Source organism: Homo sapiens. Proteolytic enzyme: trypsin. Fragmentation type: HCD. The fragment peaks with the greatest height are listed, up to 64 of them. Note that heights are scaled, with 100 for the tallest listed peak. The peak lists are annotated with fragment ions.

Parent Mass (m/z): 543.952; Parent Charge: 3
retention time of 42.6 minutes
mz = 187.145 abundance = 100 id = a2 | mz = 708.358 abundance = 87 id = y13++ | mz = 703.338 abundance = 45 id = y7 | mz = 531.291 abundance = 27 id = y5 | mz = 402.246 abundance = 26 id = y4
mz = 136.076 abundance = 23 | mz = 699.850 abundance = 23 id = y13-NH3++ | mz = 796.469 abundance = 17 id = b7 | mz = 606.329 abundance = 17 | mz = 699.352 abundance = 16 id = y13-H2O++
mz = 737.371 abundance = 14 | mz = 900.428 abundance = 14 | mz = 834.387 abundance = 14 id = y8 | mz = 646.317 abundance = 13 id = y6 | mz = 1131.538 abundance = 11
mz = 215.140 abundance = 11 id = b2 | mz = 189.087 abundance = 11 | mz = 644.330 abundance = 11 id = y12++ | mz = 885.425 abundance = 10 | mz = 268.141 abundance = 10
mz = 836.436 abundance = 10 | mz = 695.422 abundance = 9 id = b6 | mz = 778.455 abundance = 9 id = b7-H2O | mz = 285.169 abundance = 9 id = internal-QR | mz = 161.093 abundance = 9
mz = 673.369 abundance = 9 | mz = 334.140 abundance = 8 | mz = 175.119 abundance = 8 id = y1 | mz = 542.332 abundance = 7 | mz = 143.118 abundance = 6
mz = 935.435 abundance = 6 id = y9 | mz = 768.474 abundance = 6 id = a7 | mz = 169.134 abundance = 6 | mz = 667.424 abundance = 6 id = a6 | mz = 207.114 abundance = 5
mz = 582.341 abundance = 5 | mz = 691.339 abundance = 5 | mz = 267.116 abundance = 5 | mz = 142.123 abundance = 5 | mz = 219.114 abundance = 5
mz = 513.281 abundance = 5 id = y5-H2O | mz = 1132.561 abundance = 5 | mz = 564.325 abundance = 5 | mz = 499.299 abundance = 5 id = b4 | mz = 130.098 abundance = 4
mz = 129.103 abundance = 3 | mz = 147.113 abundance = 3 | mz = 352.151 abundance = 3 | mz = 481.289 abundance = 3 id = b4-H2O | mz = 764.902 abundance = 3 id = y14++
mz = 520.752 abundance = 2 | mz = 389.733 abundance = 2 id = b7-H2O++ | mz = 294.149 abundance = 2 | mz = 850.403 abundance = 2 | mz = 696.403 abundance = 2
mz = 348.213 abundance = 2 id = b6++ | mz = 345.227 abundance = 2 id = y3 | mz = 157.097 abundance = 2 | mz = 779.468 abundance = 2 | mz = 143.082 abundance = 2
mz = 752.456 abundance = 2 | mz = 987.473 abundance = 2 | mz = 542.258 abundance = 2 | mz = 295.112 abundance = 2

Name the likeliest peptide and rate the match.
TIQRPVTMGDEGGLR
ID confidence: confident, 99%
Alternative assignments: none in contention

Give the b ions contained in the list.
b2, b4, b6 and b7.

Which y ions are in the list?
y1, y3, y4, y5, y6, y7, y8, y9, y12, y13 and y14.

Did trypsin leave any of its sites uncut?
No, none.

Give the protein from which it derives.
Helicase-like transcription factor (HLTF, Q14527), residues 617 to 631.